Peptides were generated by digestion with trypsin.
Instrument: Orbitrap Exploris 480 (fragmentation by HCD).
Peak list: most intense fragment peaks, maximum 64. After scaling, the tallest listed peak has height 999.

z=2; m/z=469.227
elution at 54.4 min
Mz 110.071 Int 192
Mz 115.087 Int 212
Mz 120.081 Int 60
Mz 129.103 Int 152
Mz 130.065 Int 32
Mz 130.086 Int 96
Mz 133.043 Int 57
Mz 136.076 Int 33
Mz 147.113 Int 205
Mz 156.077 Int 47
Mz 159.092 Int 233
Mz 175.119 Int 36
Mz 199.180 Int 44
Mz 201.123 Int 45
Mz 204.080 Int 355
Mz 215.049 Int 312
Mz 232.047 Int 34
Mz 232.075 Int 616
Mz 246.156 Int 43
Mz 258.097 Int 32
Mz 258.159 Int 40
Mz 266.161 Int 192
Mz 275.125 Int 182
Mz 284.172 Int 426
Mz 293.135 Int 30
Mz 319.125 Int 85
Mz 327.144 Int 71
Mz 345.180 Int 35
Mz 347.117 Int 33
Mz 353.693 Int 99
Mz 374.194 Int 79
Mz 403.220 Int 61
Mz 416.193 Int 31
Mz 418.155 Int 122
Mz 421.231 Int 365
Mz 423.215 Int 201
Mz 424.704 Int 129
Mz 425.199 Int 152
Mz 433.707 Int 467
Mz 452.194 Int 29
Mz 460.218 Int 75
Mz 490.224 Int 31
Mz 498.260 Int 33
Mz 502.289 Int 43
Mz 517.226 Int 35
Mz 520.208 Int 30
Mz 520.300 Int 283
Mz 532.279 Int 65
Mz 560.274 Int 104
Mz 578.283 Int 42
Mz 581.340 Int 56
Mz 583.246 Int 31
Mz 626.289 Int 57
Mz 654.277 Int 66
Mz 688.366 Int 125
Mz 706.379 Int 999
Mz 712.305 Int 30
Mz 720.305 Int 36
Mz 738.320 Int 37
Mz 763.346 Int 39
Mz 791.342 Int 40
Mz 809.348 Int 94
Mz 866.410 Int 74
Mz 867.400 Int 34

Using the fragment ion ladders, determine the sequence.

Precursor m/z = 469.227, charge = 2+, neutral mass = 936.439 Da.

y series, read from the C-terminus, beginning at water plus a proton (19.018):
y1 147.113: +128.095 = K
y2 284.172: +137.059 = H
y3 421.231: +137.059 = H
y4 520.300: +99.069 = V
y5 706.379: +186.079 = W
y6 866.410: +160.031 = C(+57.02)
End of the y ladder to MH+: 71.04 = A

b fragments, read from the N-terminus, starting with one proton (1.007):
b2 232.075: +231.068 = a gap that fits A + C(+57.02) (order open)
b3 418.155: +186.080 = W
b4 517.226: +99.071 = V
b5 654.277: +137.051 = H
b6 791.342: +137.065 = H
Step from the final b ion to the whole peptide (MH+ - H2O): 128.09 = K

The peptide that matches is AC[Carbamidomethyl]WVHHK, with a calculated mass of 936.439 Da.

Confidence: confident
Identified fragments:
immonium H 110.071
y1-H2O 129.103
y1-NH3 130.086
immonium C(cam) 133.043
y1 147.113
immonium W 159.092
a2 204.080
b2 232.075
y2-H2O 266.161
int(HH) 275.125
y2 284.172
int(C[Carbamidomethyl]W-CO) 319.125
y5-NH3++ 345.180
int(C[Carbamidomethyl]W) 347.117
y5++ 353.693
int(VHH) 374.194
y3-H2O 403.220
b3 418.155
y3 421.231
int(WVH) 423.215
y6-NH3++ 425.199
y6++ 433.707
precursor-H2O++ 460.218
y4-H2O 502.289
b4 517.226
y4 520.300
int(WVHH) 560.274
int(C[Carbamidomethyl]WVH) 583.246
a5 626.289
b5 654.277
y5 706.379
a6 763.346
b6 791.342
y6 866.410